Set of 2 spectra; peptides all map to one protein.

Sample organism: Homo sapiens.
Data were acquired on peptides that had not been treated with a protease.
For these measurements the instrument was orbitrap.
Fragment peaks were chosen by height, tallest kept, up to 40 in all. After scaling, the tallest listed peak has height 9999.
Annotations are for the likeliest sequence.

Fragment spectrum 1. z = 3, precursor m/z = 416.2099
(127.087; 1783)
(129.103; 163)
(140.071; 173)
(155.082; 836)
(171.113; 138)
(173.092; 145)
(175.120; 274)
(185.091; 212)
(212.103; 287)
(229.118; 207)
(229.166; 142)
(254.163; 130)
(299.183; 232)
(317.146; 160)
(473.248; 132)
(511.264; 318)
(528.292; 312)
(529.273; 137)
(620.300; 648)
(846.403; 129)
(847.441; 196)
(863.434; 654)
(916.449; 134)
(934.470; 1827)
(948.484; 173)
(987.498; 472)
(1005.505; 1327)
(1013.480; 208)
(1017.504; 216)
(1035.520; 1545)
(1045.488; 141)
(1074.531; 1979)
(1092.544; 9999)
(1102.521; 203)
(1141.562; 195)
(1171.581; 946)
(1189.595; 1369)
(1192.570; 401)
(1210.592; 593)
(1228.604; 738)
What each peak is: 620.300 -> y6, 863.434 -> y8 +SR, 934.470 -> y9 +A, 1035.520 -> y10 +T, 1092.544 -> y11 +G, 1189.595 -> y12 +P, 155.082 -> b2 +GP, 212.103 -> b3 +G, 846.403 -> y8-NH3, 1017.504 -> y10-H2O, 1074.531 -> y11-H2O, 1171.581 -> y12-H2O, 127.087 -> a2, 173.092 -> internal TA, 185.091 -> internal PS, 254.163 -> internal RP, 317.146 -> internal GTAS
Suggested sequence: GPGTASRPSSSRS
Confidence: 99%

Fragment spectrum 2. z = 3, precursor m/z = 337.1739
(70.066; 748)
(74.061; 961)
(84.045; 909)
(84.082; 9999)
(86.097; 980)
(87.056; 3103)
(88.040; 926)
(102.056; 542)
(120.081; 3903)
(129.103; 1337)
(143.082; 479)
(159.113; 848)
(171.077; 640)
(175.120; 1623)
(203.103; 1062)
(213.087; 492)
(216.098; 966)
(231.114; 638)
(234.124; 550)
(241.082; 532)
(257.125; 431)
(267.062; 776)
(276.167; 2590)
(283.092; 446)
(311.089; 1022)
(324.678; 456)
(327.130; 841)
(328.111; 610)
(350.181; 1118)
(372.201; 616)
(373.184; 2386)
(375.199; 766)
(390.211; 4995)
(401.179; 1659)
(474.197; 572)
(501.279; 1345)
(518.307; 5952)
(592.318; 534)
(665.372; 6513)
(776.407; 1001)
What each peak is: 175.120 -> y1 +R, 276.167 -> y2 +T, 390.211 -> y3 +N, 518.307 -> y4 +K, 665.372 -> y5 +F, 216.098 -> b2 +NT, 372.201 -> y3-H2O, 373.184 -> y3-NH3, 501.279 -> y4-NH3, 324.678 -> y5-NH3++, 776.407 -> y6-H2O, 327.130 -> b3-H2O, 474.197 -> b4-H2O, 87.056 -> a1, 74.061 -> Imm-T, 84.045 -> Imm-E-H2O, 84.082 -> Imm-K-NH3, 102.056 -> Imm-E, 120.081 -> Imm-F
Suggested sequence: NTEFKNTR
Confidence: 99%

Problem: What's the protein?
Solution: Vimentin (VIM, P08670).

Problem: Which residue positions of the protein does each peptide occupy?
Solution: GPGTASRPSSSRS (17-29), NTEFKNTR (93-100).

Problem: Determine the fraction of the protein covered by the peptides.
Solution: Coverage = 21/466 residues = 5%.